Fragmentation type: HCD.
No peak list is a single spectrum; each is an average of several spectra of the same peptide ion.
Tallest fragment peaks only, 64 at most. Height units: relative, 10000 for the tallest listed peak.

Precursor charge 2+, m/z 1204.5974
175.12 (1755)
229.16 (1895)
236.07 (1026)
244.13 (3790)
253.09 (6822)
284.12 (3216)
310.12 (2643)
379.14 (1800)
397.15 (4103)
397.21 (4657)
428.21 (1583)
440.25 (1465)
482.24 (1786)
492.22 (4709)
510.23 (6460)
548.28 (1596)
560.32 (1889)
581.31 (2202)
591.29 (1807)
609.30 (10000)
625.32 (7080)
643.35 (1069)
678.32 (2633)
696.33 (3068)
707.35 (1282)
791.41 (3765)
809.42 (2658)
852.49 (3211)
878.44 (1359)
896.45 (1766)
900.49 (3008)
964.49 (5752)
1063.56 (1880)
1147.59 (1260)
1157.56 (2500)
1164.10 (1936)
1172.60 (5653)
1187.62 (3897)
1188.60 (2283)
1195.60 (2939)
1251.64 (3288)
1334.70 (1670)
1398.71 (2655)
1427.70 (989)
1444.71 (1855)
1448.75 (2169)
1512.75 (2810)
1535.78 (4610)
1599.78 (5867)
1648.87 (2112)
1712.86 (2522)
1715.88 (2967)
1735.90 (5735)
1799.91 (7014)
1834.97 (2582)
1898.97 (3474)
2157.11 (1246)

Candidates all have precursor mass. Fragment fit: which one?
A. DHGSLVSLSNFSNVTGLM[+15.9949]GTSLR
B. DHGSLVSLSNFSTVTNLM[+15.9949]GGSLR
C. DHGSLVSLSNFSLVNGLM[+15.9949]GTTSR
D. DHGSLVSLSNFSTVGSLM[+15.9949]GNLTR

The answer is D. The number of matched b and y ions is 17 for A, 20 for B, 17 for C and 22 for D.

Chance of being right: 0.99
Matched peaks: y1 (175.12); y5 (560.32); y6 (707.35); y9 (964.49); y10 (1063.56); y12 (1251.64); y13 (1398.71); y14 (1512.75); y15 (1599.78); y16 (1712.86); y17 (1799.91); y18 (1898.97); b2 (253.09); b3 (310.12); b4 (397.15); b5 (510.23); b6 (609.30); b7 (696.33); b8 (809.42); b9 (896.45); b11 (1157.56); b14 (1444.71); y6-CH4SO (643.35); y9-CH4SO (900.49); y11-NH3 (1147.59); y13-CH4SO (1334.70); y14-CH4SO (1448.75); y15-CH4SO (1535.78); y16-CH4SO (1648.87); y17-CH4SO (1735.90); y18-CH4SO (1834.97); b4-H2O (379.14); b5-H2O (492.22); b6-H2O (591.29); b7-H2O (678.32); b8-H2O (791.41); b9-H2O (878.44); a5 (482.24); a6 (581.31); precursor-CH4SO²⁺ (1172.60); precursor-H2O²⁺ (1195.60); internal VGS (244.13)